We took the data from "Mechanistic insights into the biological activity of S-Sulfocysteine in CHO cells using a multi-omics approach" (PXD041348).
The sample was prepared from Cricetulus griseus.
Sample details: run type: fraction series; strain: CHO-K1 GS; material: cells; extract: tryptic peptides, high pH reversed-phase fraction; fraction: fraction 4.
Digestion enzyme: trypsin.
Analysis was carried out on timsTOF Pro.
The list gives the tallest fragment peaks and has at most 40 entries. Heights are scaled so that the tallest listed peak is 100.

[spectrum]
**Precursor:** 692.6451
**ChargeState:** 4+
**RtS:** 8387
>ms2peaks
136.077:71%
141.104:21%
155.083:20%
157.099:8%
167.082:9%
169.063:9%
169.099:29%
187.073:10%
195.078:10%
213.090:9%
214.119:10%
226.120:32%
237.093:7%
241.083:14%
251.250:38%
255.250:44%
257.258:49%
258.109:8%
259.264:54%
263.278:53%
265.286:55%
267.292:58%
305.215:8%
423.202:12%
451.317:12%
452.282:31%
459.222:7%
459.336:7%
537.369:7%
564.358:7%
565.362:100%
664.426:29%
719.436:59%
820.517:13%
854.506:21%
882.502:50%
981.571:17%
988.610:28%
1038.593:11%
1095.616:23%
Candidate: [TMTpro]-FLPGYVGGVQEGAVTPAGVVNK[TMTpro] (prob. 99%)
Elemental formula: C115[13C]14H205N27[15N]4O35; Precursor error: -1.9 ppm; Bond coverage: 11 of 21; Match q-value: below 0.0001
Interpreted peaks:
imm Y 136.077
int(PG) 155.083
int(VN) 214.119
int(PAG) 226.120
int(QE) 258.109
cleaved tag 305.215
y1 451.317
b1 452.282
a2 537.369
b2 565.362
y3 664.426
b4 719.436
y5 820.517
a5 854.506
b5 882.502
b6 981.571
y7 988.610
b7 1038.593
b8 1095.616